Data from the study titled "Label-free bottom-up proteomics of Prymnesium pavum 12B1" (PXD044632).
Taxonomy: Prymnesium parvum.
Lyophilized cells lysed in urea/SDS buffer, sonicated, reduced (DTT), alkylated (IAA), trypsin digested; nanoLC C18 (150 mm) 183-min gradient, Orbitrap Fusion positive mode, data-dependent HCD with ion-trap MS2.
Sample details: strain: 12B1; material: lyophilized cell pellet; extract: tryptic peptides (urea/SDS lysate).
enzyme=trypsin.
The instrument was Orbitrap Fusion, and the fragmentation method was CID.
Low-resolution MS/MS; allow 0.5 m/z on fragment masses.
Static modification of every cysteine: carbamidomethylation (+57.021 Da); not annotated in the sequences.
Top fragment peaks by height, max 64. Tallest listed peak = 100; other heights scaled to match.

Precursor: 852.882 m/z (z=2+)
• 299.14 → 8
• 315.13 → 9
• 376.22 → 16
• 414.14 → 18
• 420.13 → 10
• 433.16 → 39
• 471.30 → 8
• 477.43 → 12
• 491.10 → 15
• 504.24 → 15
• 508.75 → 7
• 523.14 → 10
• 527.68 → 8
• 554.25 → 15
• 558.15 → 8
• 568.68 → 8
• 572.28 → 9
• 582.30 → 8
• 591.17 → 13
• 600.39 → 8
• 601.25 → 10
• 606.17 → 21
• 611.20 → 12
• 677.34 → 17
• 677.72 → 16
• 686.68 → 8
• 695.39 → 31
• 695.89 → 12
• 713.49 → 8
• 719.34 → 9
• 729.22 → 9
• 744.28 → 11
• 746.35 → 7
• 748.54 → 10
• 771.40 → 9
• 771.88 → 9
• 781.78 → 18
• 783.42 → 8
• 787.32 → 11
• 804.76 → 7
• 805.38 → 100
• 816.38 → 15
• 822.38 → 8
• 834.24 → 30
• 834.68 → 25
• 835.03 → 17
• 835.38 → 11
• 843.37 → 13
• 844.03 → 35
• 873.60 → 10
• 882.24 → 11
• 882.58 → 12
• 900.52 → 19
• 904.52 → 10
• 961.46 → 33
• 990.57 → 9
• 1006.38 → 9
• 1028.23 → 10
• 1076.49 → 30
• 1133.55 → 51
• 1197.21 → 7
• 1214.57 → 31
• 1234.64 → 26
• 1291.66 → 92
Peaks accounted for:
y9	805.38
y15	1291.66
y13	1133.55
prec-H2O^2	844.03
y11	961.46
b15	1214.57
y12	1076.49
y14	1234.64
y6	606.17
b11	900.52
b5	414.14
y7	677.34
b7-H2O	554.25
y5	491.10
b8-H2O	611.20
y16^2	695.89
b9	744.28
y9-H2O	787.32
a8	601.25
y8	748.54
y10	904.52
b7	572.28
b4	315.13
b6	471.30
b10-H2O	783.42
Plausible peptides:
#1 AADGVGTGDGVGAADGDATK - near certain, 99%
Chemical formula: C67H109N21O31; Intensity explained: 56%; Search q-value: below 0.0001; Protein: PPM-type phosphatase domain-containing protein (AB1Y20_009775, A0AB34K4W7); Observed mass: 1703.749 Da; Order taken from the database: A1-G4, G16-K20